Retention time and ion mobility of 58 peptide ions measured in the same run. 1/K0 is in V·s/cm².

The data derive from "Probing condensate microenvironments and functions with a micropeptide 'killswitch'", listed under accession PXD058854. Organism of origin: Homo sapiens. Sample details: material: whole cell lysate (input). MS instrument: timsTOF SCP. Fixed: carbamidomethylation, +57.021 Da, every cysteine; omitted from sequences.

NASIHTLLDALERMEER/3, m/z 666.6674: 54.0 min, 1/K0 0.921
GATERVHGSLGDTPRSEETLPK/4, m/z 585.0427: 18.7 min, 1/K0 0.888
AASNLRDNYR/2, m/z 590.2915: 11.9 min, 1/K0 0.895
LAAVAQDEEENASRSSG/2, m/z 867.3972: 16.8 min, 1/K0 1.050
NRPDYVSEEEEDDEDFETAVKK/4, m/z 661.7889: 28.0 min, 1/K0 0.880
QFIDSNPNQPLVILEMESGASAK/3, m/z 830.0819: 52.7 min, 1/K0 1.080
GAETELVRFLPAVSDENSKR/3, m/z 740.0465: 41.7 min, 1/K0 0.999
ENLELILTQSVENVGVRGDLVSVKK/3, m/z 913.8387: 53.3 min, 1/K0 1.132
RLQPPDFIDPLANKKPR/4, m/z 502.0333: 35.9 min, 1/K0 0.797
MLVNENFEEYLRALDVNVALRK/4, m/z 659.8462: 56.6 min, 1/K0 0.883
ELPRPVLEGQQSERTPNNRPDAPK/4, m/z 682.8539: 21.7 min, 1/K0 0.926
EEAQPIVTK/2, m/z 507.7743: 15.0 min, 1/K0 0.821
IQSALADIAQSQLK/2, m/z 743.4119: 39.0 min, 1/K0 1.031
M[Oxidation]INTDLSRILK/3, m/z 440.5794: 39.2 min, 1/K0 0.742
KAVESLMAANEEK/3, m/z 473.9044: 19.1 min, 1/K0 0.793
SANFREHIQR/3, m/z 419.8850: 12.7 min, 1/K0 0.722
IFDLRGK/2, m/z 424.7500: 22.9 min, 1/K0 0.791
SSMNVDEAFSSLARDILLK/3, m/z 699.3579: 61.3 min, 1/K0 0.951
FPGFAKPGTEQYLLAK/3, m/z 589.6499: 39.1 min, 1/K0 0.884
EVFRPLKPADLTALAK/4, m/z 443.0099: 39.8 min, 1/K0 0.814
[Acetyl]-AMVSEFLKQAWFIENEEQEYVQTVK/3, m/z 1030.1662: 64.2 min, 1/K0 1.224
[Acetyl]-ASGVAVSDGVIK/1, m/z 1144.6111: 32.8 min, 1/K0 1.427
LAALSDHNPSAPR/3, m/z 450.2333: 17.9 min, 1/K0 0.777
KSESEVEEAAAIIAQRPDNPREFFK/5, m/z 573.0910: 42.1 min, 1/K0 0.831
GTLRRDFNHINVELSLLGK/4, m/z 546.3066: 40.1 min, 1/K0 0.869
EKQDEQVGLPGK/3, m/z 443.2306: 16.0 min, 1/K0 0.794
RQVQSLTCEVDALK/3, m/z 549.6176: 30.2 min, 1/K0 0.825
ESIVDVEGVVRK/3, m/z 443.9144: 31.0 min, 1/K0 0.745
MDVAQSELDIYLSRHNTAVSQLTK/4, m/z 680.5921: 41.6 min, 1/K0 0.902
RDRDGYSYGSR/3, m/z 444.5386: 11.1 min, 1/K0 0.776
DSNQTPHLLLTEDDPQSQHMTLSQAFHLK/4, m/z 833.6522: 44.0 min, 1/K0 1.052
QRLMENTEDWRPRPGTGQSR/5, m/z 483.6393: 21.2 min, 1/K0 0.829
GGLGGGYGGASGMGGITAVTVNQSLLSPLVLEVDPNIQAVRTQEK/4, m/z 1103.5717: 61.6 min, 1/K0 1.170
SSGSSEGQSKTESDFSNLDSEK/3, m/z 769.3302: 19.7 min, 1/K0 0.900
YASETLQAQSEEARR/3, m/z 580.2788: 15.7 min, 1/K0 0.837
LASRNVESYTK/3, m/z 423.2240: 14.2 min, 1/K0 0.740
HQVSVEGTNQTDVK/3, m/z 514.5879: 13.3 min, 1/K0 0.831
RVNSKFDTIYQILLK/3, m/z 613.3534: 46.0 min, 1/K0 0.873
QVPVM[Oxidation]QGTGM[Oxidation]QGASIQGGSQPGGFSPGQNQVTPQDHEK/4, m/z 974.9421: 34.3 min, 1/K0 1.096
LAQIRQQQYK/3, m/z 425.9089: 13.9 min, 1/K0 0.698
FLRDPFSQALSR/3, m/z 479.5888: 38.2 min, 1/K0 0.749
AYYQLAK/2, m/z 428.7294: 19.8 min, 1/K0 0.793
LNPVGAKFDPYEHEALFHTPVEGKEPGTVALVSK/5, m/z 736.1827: 40.6 min, 1/K0 0.978
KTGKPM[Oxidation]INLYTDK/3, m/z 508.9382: 22.1 min, 1/K0 0.828
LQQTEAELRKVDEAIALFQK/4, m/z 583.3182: 46.6 min, 1/K0 0.825
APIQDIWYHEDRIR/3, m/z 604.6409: 34.2 min, 1/K0 0.864
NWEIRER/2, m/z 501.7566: 17.9 min, 1/K0 0.838
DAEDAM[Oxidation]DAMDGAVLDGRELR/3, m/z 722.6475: 42.5 min, 1/K0 0.972
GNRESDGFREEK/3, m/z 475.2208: 11.0 min, 1/K0 0.773
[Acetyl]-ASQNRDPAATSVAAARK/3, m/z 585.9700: 15.0 min, 1/K0 0.892
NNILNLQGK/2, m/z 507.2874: 14.6 min, 1/K0 0.853
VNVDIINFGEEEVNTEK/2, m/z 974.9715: 44.9 min, 1/K0 1.148
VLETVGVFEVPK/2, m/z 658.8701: 42.9 min, 1/K0 1.028
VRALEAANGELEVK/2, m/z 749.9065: 26.0 min, 1/K0 1.039
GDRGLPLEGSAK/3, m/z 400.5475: 18.8 min, 1/K0 0.743
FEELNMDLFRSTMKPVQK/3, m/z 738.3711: 43.2 min, 1/K0 0.969
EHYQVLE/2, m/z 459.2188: 20.8 min, 1/K0 0.781
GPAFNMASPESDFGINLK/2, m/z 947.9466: 47.8 min, 1/K0 1.146